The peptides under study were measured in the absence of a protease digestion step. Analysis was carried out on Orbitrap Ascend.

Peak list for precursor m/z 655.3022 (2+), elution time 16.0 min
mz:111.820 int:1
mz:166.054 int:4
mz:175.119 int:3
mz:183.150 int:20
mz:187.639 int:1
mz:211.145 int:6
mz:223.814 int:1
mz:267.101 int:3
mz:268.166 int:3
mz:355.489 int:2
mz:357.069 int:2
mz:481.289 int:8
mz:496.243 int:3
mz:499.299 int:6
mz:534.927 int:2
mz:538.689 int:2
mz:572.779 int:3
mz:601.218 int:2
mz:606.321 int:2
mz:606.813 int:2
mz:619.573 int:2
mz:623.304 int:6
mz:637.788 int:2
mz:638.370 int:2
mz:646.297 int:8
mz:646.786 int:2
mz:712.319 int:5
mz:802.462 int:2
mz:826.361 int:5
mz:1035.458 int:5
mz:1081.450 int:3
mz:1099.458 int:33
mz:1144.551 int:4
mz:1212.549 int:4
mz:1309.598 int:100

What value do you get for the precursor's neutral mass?
Mass (neutral) 1308.590 Da, computed as (m/z − 1.00728) × 2.

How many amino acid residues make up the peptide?
The peptide is 12 residues long.

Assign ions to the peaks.
y1+: 166.054
y2+: 267.101
y4+: 496.243
y6+: 712.319
y7+: 826.361
y10+: 1099.458
y11+: 1212.549
b2+: 211.145
b3+: 268.166
b11+: 1144.551
b11++: 572.779
y10-CH4SO+: 1035.458
y10-H2O+: 1081.450
a2+: 183.150
p-CH4SO++: 623.304
p-H2O++: 646.297
p-NH3++: 646.786
p+: 1309.598

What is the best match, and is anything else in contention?
1) PIGSENSEKTTM[Oxidation]: very strong, 99%

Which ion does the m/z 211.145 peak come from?
Ion b2+ is the peak at m/z 211.145: the first 2 residues (PI), charge 1+.

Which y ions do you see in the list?
y1, y2, y4, y6, y7, y10 and y11.